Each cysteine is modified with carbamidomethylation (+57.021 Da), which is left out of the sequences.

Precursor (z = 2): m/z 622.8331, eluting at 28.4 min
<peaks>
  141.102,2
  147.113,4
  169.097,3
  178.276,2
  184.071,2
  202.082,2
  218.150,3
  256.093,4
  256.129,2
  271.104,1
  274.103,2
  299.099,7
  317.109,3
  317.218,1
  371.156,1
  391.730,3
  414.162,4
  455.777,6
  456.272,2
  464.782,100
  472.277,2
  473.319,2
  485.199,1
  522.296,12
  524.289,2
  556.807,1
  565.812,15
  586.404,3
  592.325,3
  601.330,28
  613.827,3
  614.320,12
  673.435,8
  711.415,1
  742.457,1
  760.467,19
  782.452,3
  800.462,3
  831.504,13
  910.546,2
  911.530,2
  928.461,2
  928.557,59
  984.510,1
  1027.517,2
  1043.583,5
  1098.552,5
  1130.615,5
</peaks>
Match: (+43.01)-ASDPASSLRVAK
Estimated probability: 0.85
Alternatives: anything else (0.15)
Calculated monoisotopic mass: 1243.6521 Da
Mass error: -0.3 ppm
Neutral mass: 1243.652 Da
Stretches of unproven order: none
Assignments: y1 at 147.113, y2 at 218.150, y3 at 317.218, y4 at 473.319, y5 at 586.404, y6 at 673.435, y7 at 760.467, y8 at 831.504, y9 at 928.557, y9^2 at 464.782, y10 at 1043.583, y10^2 at 522.296, y11 at 1130.615, y11^2 at 565.812, b2 at 202.082, b3 at 317.109, b4 at 414.162, b5 at 485.199, b10 at 1027.517, b11 at 1098.552, y7-H2O at 742.457, y9-H2O at 910.546, y9-NH3 at 911.530, y9-H2O^2 at 455.777, y9-NH3^2 at 456.272, y11-H2O^2 at 556.807, b2-H2O at 184.071, b3-H2O at 299.099, parent-H2O^2 at 613.827, parent-NH3^2 at 614.320, int(PA-CO) at 141.102, int(PA) at 169.097, int(PAS) at 256.129, int(SDPA) at 371.156

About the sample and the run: Species listed for the study: Homo sapiens and Mus musculus. The sample: genotype: JMJD5 wild type. The enzyme used for digestion was trypsin. Measured on Orbitrap Fusion Lumos (HCD).